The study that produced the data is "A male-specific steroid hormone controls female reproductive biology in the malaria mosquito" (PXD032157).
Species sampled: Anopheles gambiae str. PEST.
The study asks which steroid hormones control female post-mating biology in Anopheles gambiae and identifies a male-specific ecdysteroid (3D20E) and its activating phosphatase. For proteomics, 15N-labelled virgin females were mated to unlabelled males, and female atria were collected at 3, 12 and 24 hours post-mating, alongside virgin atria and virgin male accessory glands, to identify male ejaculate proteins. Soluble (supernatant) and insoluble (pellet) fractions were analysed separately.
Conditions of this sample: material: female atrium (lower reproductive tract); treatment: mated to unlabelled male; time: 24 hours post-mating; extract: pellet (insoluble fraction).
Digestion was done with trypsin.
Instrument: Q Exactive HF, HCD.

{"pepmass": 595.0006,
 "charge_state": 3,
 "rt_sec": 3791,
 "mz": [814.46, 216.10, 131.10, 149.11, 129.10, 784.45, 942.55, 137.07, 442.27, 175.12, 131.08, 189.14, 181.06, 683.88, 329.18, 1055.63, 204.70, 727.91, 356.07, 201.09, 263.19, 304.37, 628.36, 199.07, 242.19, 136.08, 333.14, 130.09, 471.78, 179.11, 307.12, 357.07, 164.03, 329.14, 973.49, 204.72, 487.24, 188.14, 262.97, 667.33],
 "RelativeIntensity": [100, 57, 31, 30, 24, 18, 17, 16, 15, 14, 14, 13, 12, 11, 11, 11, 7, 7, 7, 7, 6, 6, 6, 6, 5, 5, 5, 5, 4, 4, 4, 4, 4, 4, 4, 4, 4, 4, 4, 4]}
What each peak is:
  175.12 y1
  442.27 y4
  814.46 y7
  942.55 y8
  471.78 y8(2+)
  1055.63 y9
  628.36 y11(2+)
  727.91 y13(2+)
  784.45 y14(2+)
  216.10 b2
  329.18 b3
  683.88 y12-NH3(2+)
  199.07 b2-NH3
  201.09 internal GE[Methyl]
  242.19 internal LK
  329.14 internal QGE[Methyl]
Putative IDs: {"SQLAQGE[Methyl]LKPFQPAVR": "85%"}
Formula: C80H131N23O23
Calculated monoisotopic mass: 1781.9788 Da
Matched intensity: 57%
Cleavages seen: 8 of 15
Protein: Venom allergen-1 (1277030, Q7Q5I3)
Residues whose order the peaks leave open: S1-Q2, A4-Q5, G6-E7, P10-Q12, P13-V15